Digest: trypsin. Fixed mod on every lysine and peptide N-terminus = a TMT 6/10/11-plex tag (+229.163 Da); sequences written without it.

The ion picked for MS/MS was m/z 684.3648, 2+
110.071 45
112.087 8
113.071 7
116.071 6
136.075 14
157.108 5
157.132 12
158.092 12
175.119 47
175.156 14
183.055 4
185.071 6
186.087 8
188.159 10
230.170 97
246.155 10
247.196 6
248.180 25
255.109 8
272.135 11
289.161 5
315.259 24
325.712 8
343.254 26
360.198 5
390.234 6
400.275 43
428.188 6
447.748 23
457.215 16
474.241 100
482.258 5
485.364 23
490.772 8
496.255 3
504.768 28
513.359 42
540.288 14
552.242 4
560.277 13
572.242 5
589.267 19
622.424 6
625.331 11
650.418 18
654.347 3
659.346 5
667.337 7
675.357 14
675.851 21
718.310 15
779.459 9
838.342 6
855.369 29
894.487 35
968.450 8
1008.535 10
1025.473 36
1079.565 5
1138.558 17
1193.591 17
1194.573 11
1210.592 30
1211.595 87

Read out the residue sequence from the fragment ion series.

Precursor: m/z 684.3648; charge: 2+; neutral mass: 1366.715 Da.

y series, read from the C-terminus, beginning at water plus a proton (19.018):
y1 175.119: +156.101 = R
y2 289.161: +114.042 = N
y3 360.198: +71.037 = A
y4 474.241: +114.043 = N
y5 589.267: +115.026 = D
y6 718.310: +129.043 = E
y7 855.369: +137.059 = H
y8 968.450: +113.081 = L/I
y9 1025.473: +57.023 = G
Remaining mass between the last y ion and MH+: 342.25 = L/I with the terminal +229.16

In the b series, reading runs from the N-terminus and begins at a proton (1.007):
b1 343.254: +342.247 = L/I with the terminal +229.16
b2 400.275: +57.021 = G
b3 513.359: +113.084 = L/I
b4 650.418: +137.059 = H
b5 779.459: +129.041 = E
b6 894.487: +115.028 = D
b7 1008.535: +114.048 = N
b8 1079.565: +71.030 = A
From the end of the b ladder to the whole peptide (MH+, less water): 270.15 = a gap consistent with N + R

Peptide: LGIHEDNANR | calculated mass: 1366.716 Da. The masses do not tell L from I, so that choice is not read from the ladders.

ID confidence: 0.99
Peak assignments:
- 175.119: y1
- 289.161: y2
- 360.198: y3
- 474.241: y4
- 589.267: y5
- 718.310: y6
- 855.369: y7
- 428.188: y7^2+
- 968.450: y8
- 1025.473: y9
- 343.254: b1
- 400.275: b2
- 513.359: b3
- 650.418: b4
- 779.459: b5
- 390.234: b5^2+
- 894.487: b6
- 447.748: b6^2+
- 1008.535: b7
- 504.768: b7^2+
- 1079.565: b8
- 540.288: b8^2+
- 157.108: y1-H2O
- 158.092: y1-NH3
- 272.135: y2-NH3
- 457.215: y4-NH3
- 572.242: y5-NH3
- 838.342: y7-NH3
- 496.255: b7-NH3^2+
- 315.259: a1
- 485.364: a3
- 622.424: a4
- 675.357: parent-H2O^2+
- 675.851: parent-NH3^2+
- 186.087: internal NA
- 110.071: Imm-H
- 112.087: Imm-R-NH3
- 230.170: cleaved tag